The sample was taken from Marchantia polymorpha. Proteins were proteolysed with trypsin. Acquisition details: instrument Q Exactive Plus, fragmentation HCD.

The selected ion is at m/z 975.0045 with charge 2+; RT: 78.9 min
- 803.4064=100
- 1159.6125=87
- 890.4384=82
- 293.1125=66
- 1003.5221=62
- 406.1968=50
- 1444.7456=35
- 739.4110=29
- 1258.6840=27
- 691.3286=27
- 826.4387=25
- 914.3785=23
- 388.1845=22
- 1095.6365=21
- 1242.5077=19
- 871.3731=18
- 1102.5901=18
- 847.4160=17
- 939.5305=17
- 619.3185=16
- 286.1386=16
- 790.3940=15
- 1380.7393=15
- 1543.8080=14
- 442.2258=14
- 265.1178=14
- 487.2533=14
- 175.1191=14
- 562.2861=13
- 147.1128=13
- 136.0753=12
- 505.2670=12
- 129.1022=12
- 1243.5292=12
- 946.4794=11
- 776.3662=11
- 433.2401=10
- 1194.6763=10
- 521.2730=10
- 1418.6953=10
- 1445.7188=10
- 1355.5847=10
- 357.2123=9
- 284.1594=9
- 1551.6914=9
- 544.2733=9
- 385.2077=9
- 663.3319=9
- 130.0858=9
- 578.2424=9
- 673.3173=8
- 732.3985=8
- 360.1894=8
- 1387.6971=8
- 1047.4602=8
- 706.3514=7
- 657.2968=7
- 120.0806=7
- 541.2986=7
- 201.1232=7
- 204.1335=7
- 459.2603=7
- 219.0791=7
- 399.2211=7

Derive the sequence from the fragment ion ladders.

With m/z 975.0045 and charge 2+, the precursor has a neutral mass of 1947.994 Da.

y ladder, read from the C-terminal end, beginning with water plus a proton (19.018):
y1 147.1128: +128.0950 = K
y ion 521.2730: +374.1602 = residues left unassigned
y ion 706.3514: +185.0784 = possibly A + N, or G + Q (order not shown)
y ion 803.4064: +97.0550 = P
y ion 890.4384: +87.0320 = S
y ion 1003.5221: +113.0837 = L/I
y ion 1102.5901: +99.0680 = V
y ion 1159.6125: +57.0224 = G
y ion 1258.6840: +99.0715 = V
y ion 1444.7456: +186.0616 = possibly W, or A + D, or E + G (order not shown)
y ion 1543.8080: +99.0624 = V
Delta mass, final y ion to intact peptide (MH+): 405.19 = residues left unassigned

Stepping through the b ions from the N-terminus, beginning from a proton (1.007):
b2 293.1125: +292.1052 = possibly E + Y (order not shown)
b3 406.1968: +113.0843 = L/I
b4 505.2670: +99.0702 = V
b5 562.2861: +57.0191 = G
b6 691.3286: +129.0425 = E
b7 790.3940: +99.0654 = V
b8 847.4160: +57.0220 = G
b9 946.4794: +99.0634 = V

These steps get as far as [292.1052]LVGEVGVLSP[185.0784][374.1602]K, leaving the gaps open. Read L as L or I.

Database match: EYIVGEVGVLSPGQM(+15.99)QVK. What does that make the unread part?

- EY: calculated 292.106, observed 292.1052
- GQ: calculated 185.080, observed 185.0784
- M(+15.99)QV: calculated 374.162, observed 374.1602
Whole peptide: calculated 1947.998 Da, measured 1947.994.

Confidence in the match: high, 99%
Peak annotations: y1 +K 147.1128 | y4 +M(+15.99)QV 521.2730 | y6 +GQ 706.3514 | y7 +P 803.4064 | y8 +S 890.4384 | y9 +L 1003.5221 | y10 +V 1102.5901 | y11 +G 1159.6125 | y12 +V 1258.6840 | y14 +GE 1444.7456 | y15 +V 1543.8080 | b2 +EY 293.1125 | b3 +I 406.1968 | b4 +V 505.2670 | b5 +G 562.2861 | b6 +E 691.3286 | b7 +V 790.3940 | b8 +G 847.4160 | b9 +V 946.4794 | y1-H2O 129.1022 | y1-NH3 130.0858 | y3-NH3 357.2123 | y7-CH4SO 739.4110 | y8-CH4SO 826.4387 | y9-CH4SO 939.5305 | y12-CH4SO 1194.6763 | y14-CH4SO 1380.7393 | b3-H2O 388.1845 | b4-H2O 487.2533 | b5-H2O 544.2733 | b6-H2O 673.3173 | a2 265.1178 | a6 663.3319 | int(LS) 201.1232 | int(VGE) 286.1386 | int(VGEV) 385.2077 | int(IVGE) 399.2211 | int(PGQM(+15.99)QV) 657.2968 | immonium Y 136.0753